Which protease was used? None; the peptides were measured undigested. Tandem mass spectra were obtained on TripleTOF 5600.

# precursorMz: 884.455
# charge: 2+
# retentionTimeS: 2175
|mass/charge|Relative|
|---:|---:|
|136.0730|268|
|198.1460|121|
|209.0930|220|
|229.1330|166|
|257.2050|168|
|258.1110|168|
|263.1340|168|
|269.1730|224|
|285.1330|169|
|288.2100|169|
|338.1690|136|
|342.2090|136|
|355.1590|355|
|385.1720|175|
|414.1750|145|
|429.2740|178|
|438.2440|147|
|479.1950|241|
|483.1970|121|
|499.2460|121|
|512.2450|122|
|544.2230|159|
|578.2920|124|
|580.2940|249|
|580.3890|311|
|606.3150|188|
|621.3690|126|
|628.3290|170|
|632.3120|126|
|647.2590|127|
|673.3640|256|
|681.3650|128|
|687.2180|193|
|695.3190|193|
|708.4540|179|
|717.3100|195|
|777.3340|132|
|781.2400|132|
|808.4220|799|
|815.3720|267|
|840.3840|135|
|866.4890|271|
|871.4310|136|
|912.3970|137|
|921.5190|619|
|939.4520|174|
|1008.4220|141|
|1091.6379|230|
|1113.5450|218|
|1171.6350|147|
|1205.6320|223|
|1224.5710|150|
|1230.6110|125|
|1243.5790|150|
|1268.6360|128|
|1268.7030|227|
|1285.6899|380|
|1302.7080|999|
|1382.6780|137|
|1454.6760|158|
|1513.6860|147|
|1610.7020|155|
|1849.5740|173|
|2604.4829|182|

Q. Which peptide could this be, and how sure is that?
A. (-17.03)-QPEQPNGIILDYEIR, 99%

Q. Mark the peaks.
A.
mz,ion
288.2100,y2
580.2940,y4
695.3190,y5
808.4220,y6
921.5190,y7
1091.6379,y9
1205.6320,y10
1302.7080,y11
209.0930,b2
1285.6899,y11-NH3
717.3100,b7-NH3
342.2090,internal-ILD
355.1590,internal-PEQ
136.0730,imm. Y

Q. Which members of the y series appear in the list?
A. y2, y4, y5, y6, y7, y9, y10 and y11.